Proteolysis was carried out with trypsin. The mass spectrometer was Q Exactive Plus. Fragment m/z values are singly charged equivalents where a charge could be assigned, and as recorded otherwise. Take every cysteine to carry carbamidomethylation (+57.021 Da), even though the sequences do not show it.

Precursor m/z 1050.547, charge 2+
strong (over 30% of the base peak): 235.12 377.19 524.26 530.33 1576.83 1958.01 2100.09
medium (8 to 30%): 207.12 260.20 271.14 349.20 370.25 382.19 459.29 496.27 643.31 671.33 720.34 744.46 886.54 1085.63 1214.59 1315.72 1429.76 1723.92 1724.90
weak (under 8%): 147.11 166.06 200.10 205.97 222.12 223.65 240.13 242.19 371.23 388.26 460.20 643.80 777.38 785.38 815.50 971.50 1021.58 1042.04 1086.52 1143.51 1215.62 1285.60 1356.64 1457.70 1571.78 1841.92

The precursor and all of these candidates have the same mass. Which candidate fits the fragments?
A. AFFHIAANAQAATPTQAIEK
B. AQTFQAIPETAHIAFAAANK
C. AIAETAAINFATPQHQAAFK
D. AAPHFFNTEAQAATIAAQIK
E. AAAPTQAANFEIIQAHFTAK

D = AAPHFFNTEAQAATIAAQIK. b and y ions matched in the spectrum: 1 for A, 2 for B, 1 for C, 22 for D and 2 for E.

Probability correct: 0.99
Ions assigned:
- 147.11: y1
- 200.10: int AQ
- 207.12: int PH-CO
- 222.12: b3-H2O
- 235.12: int PH
- 240.13: b3
- 242.19: y2-H2O
- 260.20: y2
- 271.14: int AQA
- 349.20: a4
- 370.25: y3-H2O
- 371.23: y3-NH3
- 377.19: b4
- 382.19: int PHF
- 388.26: y3
- 459.29: y4
- 496.27: a5
- 524.26: b5
- 530.33: y5
- 671.33: b6
- 720.34: b14-H2O^2+
- 744.46: y7
- 777.38: b15-NH3^2+
- 785.38: b7
- 815.50: y8
- 886.54: y9
- 1042.04: parent-NH3^2+
- 1085.63: y11
- 1285.60: b12
- 1315.72: y13
- 1356.64: b13
- 1429.76: y14
- 1457.70: b14
- 1576.83: y15
- 1723.92: y16
- 1958.01: y18
- 2100.09: parent